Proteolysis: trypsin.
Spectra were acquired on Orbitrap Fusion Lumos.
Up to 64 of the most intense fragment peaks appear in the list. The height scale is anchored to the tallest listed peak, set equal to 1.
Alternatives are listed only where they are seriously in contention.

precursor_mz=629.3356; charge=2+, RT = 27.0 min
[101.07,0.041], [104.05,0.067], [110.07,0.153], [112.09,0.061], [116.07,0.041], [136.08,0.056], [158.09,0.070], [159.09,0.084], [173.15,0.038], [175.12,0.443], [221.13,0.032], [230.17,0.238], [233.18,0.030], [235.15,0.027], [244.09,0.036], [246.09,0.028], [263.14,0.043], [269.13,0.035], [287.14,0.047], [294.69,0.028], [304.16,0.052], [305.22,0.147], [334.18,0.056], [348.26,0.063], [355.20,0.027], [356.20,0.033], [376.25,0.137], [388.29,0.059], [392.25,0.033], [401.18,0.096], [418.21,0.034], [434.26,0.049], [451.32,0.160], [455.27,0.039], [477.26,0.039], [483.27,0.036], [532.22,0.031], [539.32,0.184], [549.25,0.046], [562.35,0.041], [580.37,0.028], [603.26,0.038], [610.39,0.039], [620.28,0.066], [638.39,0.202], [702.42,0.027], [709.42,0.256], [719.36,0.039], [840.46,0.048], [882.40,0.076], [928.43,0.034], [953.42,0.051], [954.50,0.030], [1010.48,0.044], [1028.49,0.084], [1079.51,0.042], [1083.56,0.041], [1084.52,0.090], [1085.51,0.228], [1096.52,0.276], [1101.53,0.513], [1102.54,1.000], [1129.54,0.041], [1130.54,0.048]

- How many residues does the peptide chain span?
  The peptide is 8 residues long.

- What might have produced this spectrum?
  1) [TMTpro]-AYVAMNER - confident, 99%

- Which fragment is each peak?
  y1 +R 175.12
y2 +E 304.16
y3 +N 418.21
y4 +M 549.25
y5 +A 620.28
y6 +V 719.36
y7 +Y 882.40
b1 +[TMTpro]-A 376.25
b2 +Y 539.32
b3 +V 638.39
b4 +A 709.42
b5 +M 840.46
b6 +N 954.50
b7 +E 1083.56
y1-NH3 158.09
y2-NH3 287.14
y3-NH3 401.18
y4-NH3 532.22
y5-NH3 603.26
a1 348.26
a3 610.39
int. YVA 334.18
immonium M 104.05
immonium R-NH3 112.09
immonium Y 136.08
tag ion 305.22